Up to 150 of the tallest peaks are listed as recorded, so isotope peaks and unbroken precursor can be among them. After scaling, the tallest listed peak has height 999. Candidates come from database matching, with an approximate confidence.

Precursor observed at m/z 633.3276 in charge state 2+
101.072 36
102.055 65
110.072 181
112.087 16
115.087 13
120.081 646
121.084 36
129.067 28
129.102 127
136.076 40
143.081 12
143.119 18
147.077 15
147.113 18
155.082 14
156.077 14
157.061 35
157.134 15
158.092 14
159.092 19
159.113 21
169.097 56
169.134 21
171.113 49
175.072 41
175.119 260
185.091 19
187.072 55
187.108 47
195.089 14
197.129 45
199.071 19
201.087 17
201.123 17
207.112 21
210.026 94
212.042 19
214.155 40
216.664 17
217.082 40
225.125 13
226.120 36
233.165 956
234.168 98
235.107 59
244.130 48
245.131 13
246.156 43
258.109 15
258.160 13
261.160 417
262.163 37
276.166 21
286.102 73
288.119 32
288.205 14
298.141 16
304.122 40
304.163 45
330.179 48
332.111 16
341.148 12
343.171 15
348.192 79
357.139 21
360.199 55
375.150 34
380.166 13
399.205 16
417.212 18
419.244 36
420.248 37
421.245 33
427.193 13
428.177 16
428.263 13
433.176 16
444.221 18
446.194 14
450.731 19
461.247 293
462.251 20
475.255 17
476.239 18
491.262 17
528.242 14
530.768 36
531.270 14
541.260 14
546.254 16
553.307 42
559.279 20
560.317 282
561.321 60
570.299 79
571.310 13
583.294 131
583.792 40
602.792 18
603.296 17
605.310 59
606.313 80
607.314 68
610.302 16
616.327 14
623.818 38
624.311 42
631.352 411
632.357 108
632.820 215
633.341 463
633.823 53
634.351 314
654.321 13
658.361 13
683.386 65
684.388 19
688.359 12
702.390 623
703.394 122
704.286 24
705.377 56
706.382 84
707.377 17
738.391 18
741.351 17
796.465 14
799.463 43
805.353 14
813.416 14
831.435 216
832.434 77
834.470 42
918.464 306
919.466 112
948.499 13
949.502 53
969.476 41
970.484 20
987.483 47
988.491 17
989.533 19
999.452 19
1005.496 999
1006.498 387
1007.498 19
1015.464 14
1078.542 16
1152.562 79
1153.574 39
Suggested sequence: LFSSEAAVTNAR
Confidence in the match: 99%
Elemental formula: C54H88N16O19
Share of listed intensity explained: 65%
Bond coverage: 11 of 11
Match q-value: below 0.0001
Species: Frankia alni
Observed mass: 1264.641 Da
Peak annotations:
y1	175.119
y2	246.156
y3	360.199
y4	461.247
y5	560.317
y6	631.352
y7	702.390
y8	831.435
y9	918.464
y10	1005.496
y11	1152.562
b2	261.160
b3	348.192
y1-17	158.092
y3-17	343.171
y4-17	444.221
y8-18	813.416
y9-18^2	450.731
y10-18	987.483
b3-18	330.179
b4-18	417.212
b5-18	546.254
a2	233.165
internal AA-28	115.087
internal AA	143.081
internal AV-28	143.119
internal SS-28	147.077
internal SS-18	157.061
internal AV	171.113
internal SS	175.072
internal SE-18	199.071
internal EA	201.087
internal VT	201.123
internal FS-28	207.112
internal SE	217.082
internal FS	235.107
internal SEA	288.119
internal SSEA	375.150
imm(E)	102.055
imm(R-17)	112.087
imm(F)	120.081
imm(F) 13C	121.084
a2 13C	234.168
b2 13C	262.163
y4 13C	462.251
y5 13C	561.321
y6 13C	632.357
y7 13C	703.394
y8 13C	832.434
y9 13C	919.466
y10-18 13C	988.491
y10 13C	1006.498
y10 13C2	1007.498
y11 13C	1153.574

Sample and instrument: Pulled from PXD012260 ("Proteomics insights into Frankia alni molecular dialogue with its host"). Sample species: Frankia alni ACN14a. Recorded for this sample: strain: ACN14a. Proteolysis was carried out with trypsin. The data come from Q Exactive.